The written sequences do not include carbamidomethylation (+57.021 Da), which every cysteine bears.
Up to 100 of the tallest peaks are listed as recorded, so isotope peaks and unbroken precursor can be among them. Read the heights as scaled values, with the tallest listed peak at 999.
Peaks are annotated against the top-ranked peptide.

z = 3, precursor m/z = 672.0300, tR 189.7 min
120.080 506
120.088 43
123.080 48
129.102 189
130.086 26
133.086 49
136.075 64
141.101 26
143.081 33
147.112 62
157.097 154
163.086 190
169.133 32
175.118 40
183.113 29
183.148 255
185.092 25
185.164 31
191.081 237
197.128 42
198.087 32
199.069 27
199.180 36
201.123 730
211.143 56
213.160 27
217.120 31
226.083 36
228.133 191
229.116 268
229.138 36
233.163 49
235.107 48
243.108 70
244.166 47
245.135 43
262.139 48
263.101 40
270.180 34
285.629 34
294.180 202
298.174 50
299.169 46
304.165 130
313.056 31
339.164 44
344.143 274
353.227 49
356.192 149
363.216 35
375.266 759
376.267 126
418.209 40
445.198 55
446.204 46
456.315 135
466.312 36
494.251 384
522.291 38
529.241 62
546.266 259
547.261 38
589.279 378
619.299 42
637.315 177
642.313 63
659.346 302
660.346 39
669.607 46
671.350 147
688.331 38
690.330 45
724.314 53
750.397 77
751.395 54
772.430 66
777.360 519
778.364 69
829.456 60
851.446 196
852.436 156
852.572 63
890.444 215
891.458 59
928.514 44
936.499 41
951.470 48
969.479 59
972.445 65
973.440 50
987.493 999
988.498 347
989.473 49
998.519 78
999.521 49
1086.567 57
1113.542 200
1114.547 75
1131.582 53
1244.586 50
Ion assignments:
y1: 147.11
y2: 262.14
y5: 589.28
y6: 690.33
y7: 777.36
y8: 890.44
y9: 987.49
y9²⁺: 494.25
y10: 1086.57
b1: 191.08
b2: 304.17
b3: 418.21
b4: 546.27
b5: 659.35
b6: 772.43
b7: 829.46
b8: 928.51
y1-H2O: 129.10
y1-NH3: 130.09
y9-H2O: 969.48
b4-NH3: 529.24
a1: 163.09
int. GV: 157.10
int. VP-CO: 169.13
int. LS-H2O: 183.11
int. PL-CO: 183.15
int. VP: 197.13
int. LS: 201.12
int. PL: 211.14
int. IN: 228.13
int. NQ: 243.11
int. LGV: 270.18
int. PLS: 298.17
int. INQ: 356.19
imm(F): 120.08
int. IN M+1: 229.14
b5 M+1: 660.35
y7 M+1: 778.36
y9 M+1: 988.50
Best hit: [+43.0058]-FINQLLGVVPLSTPTEDK (secure, 99%)
Monoisotopic mass: 2013.0783 Da; Error: -5.0 ppm; Backbone bonds with an ion: 15 of 17; Observed mass: 2013.068 Da

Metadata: The sample was obtained from Homo sapiens. Conditions of this sample: run type: fraction series; strain: HEK293; material: cells; dose: 1 mg peptide; fraction: 01. Protease used: trypsin. Fragmentation technique: HCD.